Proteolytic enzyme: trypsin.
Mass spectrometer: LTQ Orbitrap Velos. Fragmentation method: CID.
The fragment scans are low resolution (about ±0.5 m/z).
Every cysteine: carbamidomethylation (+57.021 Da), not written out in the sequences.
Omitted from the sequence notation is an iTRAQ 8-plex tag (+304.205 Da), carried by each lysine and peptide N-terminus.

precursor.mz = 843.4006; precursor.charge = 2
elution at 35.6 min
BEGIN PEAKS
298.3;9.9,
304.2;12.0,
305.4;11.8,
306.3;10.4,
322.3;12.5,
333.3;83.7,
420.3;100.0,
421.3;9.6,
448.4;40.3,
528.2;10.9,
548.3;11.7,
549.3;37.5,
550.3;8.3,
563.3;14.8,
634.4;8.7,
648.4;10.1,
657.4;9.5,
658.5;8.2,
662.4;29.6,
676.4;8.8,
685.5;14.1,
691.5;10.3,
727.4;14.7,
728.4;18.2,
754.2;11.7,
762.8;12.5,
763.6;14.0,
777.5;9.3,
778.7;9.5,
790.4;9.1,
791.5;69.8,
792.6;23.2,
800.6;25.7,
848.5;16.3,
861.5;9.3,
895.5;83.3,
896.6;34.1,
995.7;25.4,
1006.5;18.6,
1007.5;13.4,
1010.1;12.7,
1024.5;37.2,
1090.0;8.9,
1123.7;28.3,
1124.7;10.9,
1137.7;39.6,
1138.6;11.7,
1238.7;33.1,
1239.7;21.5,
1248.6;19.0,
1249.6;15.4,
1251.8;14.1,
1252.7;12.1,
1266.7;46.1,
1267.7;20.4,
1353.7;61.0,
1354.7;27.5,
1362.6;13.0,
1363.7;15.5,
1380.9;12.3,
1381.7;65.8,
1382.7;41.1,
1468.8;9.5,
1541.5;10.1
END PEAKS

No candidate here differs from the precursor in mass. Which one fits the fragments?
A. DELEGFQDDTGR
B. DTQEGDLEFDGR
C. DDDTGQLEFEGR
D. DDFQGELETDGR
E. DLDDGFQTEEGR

Option A. Matching b and y ions: 17 for A, 3 for B, 2 for C, 4 for D and 4 for E.

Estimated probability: 0.99
What each peak is: 420.3 -> b1+; 333.3 -> y3+; 895.5 -> y8+; 791.5 -> b4+; 1353.7 -> b9+; 1266.7 -> y11+; 448.4 -> y4+; 1137.7 -> y10+; 549.3 -> b2+; 1024.5 -> y9+; 896.6 -> y8+ 13C; 1238.7 -> b8+; 662.4 -> b3+; 1123.7 -> b7+; 1354.7 -> b9+ 13C; 995.7 -> b6+; 792.6 -> b4+ 13C; 1239.7 -> b8+ 13C; 1267.7 -> y11+ 13C; 1248.6 -> y11-H2O+; 1006.5 -> y9-H2O+; 848.5 -> b5+; 563.3 -> y5+; 763.6 -> a4+; 1138.6 -> y10+ 13C; 1124.7 -> b7+ 13C; 691.5 -> y6+; 421.3 -> b1+ 13C; 634.4 -> a3+; 550.3 -> b2+ 13C